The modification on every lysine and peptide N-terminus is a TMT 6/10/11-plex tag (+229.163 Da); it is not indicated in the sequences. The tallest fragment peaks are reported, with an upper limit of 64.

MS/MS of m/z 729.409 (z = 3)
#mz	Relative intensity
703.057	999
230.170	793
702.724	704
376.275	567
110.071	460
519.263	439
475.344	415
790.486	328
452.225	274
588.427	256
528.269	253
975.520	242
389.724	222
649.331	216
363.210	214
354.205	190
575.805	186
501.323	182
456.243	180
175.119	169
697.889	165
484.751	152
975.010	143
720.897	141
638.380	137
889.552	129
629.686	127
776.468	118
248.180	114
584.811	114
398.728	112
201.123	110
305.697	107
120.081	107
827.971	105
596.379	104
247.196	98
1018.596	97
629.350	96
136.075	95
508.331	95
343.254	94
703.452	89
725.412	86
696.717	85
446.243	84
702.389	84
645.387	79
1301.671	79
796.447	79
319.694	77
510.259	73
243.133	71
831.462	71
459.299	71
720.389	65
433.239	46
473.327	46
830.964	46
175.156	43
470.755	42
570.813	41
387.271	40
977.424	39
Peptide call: GLTHSAN(deam)GSLEVSDIVK [98%]
Modified residues: deamidation on N7 | Formula: C89[13C]8H162N22[15N]2O32 | Theoretical neutral mass: 2185.1996 Da | Share of listed intensity explained: 55% | Protein match: Merozoite surface protein 1 (MSP1, Q8I0U8) | Position in protein: 620-636 | Species: Plasmodium falciparum
Peak labels: 110.071 imm H, 201.123 internal SL, 230.170 cleaved tag, 243.133 internal LE, 319.694 b4++, 354.205 b5-H2O++, 363.210 b5++, 376.275 y1, 389.724 b6-H2O++, 398.728 b6++, 456.243 b7++, 473.327 a3, 475.344 y2, 484.751 b8++, 501.323 b3, 519.263 b9-H2O++, 528.269 b9++, 575.805 b10-H2O++, 584.811 b10++, 588.427 y3, 638.380 b4, 649.331 b11++, 703.452 y4, 725.412 b5, 790.486 y5, 796.447 b6, 889.552 y6, 1018.596 y7

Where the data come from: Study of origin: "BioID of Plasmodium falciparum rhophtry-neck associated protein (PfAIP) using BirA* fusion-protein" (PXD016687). Organism(s): Plasmodium falciparum. Experimental condition: material: schizont-infected erythrocytes; genotype: PfAIP-2xFKBP-GFP with mCherry-FRB-BirA* ligase; extract: streptavidin enrichment of biotinylated proteins; method: TMT labelling, nanoLC-MS/MS Q Exactive Plus, positive DDA; mixed samples: rapalog-treated and untreated. Enzymatic digestion was performed using trypsin.